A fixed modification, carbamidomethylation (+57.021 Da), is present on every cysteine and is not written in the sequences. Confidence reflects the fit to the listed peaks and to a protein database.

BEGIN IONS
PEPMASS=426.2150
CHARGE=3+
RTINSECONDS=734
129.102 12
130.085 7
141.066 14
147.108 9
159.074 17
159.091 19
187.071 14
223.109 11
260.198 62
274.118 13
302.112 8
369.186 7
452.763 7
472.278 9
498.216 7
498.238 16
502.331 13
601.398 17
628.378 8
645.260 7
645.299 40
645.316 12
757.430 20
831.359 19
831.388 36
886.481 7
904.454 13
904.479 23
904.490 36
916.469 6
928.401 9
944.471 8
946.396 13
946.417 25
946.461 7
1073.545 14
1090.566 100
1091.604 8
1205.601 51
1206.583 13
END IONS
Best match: ADWFERPDLK
Confidence: 99%
Chemical formula: C59H85N15O17; Share of listed intensity explained: 55%; Cleavages seen: 7 of 9; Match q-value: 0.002
Marked peaks: 129.102 = y1-18; 130.085 = y1-17; 159.074 = a2; 159.091 = imm. W; 187.071 = b2; 260.198 = y2; 274.118 = int. DW-28; 302.112 = int. DW; 369.186 = int. RPD; 472.278 = y4; 628.378 = y5; 757.430 = y6; 886.481 = y7-18; 904.490 = y7; 1073.545 = y8-17; 1090.566 = y8; 1205.601 = y9

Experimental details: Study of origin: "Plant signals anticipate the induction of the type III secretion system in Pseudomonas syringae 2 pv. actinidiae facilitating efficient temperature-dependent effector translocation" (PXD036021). Organism of origin: Pseudomonas syringae. Proteins were subjected to digestion with trypsin. MS instrument: TripleTOF 5600.